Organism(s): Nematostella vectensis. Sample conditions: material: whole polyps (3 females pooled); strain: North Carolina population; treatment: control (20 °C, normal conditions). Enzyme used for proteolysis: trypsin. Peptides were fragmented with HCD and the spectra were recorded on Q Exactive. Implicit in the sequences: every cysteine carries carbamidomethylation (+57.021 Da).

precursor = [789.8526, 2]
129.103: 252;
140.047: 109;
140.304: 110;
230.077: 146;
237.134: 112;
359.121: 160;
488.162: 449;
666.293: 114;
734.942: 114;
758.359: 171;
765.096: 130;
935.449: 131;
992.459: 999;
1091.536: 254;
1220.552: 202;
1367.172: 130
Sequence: DNEEVGSESAQGAASK (high)
Chemical formula: C61H99N19O30
Calculated monoisotopic mass: 1577.6805 Da
Precursor error: +6.4 ppm
Matched intensity: 72%
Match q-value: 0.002
From protein: Aspartyl aminopeptidase (NEMVEDRAFT_v1g238321, A7RHL4)
Protein positions: 296-311
Neutral mass: 1577.691 Da
Cleavage: one end was not made by the enzyme
Stretches of unproven order: D1-N2, S7-K16
Fragment matches: y1-18 = 129.103, b2 = 230.077, b3 = 359.121, b4 = 488.162, y10 = 935.449, y11 = 992.459, y12 = 1091.536, y13 = 1220.552